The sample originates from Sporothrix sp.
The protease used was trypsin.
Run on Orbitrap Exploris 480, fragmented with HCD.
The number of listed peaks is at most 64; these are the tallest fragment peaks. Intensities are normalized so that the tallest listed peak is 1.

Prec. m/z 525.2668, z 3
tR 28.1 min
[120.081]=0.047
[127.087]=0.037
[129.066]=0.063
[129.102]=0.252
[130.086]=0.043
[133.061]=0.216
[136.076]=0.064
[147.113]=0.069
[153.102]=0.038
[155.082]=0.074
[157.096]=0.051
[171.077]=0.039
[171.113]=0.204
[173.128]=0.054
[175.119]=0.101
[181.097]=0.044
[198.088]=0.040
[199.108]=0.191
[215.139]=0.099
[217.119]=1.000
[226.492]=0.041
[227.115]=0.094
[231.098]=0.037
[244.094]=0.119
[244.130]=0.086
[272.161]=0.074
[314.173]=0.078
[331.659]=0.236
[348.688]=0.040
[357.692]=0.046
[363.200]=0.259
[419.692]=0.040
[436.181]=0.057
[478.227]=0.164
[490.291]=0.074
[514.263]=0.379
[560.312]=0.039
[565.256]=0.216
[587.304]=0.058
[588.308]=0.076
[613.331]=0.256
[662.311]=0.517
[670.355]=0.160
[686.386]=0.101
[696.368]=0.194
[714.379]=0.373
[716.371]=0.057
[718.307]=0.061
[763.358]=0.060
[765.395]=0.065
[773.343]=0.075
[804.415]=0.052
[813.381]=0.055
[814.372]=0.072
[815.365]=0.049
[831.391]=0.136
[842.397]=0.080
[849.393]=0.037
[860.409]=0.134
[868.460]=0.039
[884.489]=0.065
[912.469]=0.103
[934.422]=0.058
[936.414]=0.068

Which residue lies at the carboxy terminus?
Arginine, i.e. R.

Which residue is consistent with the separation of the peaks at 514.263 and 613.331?
Difference 99.068, in line with valine (V) (residue mass 99.068).

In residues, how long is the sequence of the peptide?
14 residues in total.

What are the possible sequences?
RIEDVTPTPSDSTR (confident, 99%)

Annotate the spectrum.
127.087: b2-NH3++
171.113: int(TP-CO)
175.119: y1
181.097: int(TP-H2O)
199.108: int(TP)
331.659: y6++
348.688: b6-H2O++
357.692: b6++
363.200: y3
478.227: y4
514.263: b4
565.256: y5
613.331: b5
662.311: y6
686.386: a6
696.368: b6-H2O
714.379: b6
763.358: y7
842.397: y8-H2O
860.409: y8